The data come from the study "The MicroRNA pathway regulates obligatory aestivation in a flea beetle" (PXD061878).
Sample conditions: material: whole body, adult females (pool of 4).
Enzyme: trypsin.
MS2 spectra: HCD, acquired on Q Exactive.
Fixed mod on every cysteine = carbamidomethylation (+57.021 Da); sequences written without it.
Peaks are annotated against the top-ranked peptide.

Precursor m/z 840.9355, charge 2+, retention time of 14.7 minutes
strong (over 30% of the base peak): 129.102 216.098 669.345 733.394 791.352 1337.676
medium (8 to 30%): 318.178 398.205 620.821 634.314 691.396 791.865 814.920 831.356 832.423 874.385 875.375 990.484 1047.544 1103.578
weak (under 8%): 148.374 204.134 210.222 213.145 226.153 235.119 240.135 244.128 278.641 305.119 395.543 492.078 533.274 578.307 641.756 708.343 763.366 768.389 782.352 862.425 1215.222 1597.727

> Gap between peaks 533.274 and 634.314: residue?
The gap is 101.040, which matches threonine (T), residue mass 101.048.

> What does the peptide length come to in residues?
Length: 15 residues.

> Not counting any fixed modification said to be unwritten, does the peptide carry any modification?
Nope.

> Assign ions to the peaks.
- y3 +GNK, 318.18
- y5 +SQ, 533.27
- y6 +T, 634.31
- y7 +E, 763.37
- y8 +V, 862.43
- y9 +Q, 990.48
- y10 +I, 1103.58
- y11^2+ +H, 620.82
- y12 +P, 1337.68
- y12^2+, 669.35
- y13^2+ +K, 733.39
- b2 +SQ, 216.10
- b5 +KPH, 578.31
- b6 +I, 691.40
- b9 +QVE, 1047.54
- y1-H2O, 129.10
- y2-NH3, 244.13
- parent-NH3^2+, 832.42
- internal PH, 235.12

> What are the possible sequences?
SQKPHIQVETSQGNK
Certainty: 0.99
Runners-up: none close

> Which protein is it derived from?
Endoplasmic reticulum chaperone BIP (PSYICH_LOCUS7878, A0A9P0CZ49), residues 125 to 139.